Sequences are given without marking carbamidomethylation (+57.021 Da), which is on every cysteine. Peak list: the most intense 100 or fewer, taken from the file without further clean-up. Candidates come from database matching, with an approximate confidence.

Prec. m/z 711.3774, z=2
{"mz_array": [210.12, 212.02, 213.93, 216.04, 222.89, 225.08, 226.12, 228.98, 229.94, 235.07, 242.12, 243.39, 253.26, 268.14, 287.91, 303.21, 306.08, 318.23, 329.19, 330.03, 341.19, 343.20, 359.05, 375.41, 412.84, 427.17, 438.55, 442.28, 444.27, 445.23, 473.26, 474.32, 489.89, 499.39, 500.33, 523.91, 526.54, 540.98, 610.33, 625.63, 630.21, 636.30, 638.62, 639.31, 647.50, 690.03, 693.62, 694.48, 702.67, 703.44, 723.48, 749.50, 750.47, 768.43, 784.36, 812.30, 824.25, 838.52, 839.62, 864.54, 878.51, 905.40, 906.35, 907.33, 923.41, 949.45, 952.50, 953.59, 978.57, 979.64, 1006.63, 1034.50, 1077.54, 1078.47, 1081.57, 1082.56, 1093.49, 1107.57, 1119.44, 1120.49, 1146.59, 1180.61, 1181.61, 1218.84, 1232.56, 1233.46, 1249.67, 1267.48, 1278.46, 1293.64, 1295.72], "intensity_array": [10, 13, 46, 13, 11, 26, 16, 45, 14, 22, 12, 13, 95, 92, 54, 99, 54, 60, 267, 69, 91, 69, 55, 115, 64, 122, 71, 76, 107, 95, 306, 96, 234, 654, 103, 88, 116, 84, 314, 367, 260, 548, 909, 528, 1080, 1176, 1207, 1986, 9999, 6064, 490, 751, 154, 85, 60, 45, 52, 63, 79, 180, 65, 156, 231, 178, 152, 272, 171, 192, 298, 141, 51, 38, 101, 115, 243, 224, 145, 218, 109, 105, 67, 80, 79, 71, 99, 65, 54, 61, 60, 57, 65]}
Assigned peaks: none
What it could be: unassigned
Precursor neutral mass: 1420.740 Da

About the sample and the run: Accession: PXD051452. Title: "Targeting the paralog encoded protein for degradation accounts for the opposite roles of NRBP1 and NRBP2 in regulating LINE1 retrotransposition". The specimen is from Homo sapiens. Digest: trypsin. Low-resolution MS/MS; allow 0.5 m/z on fragment masses.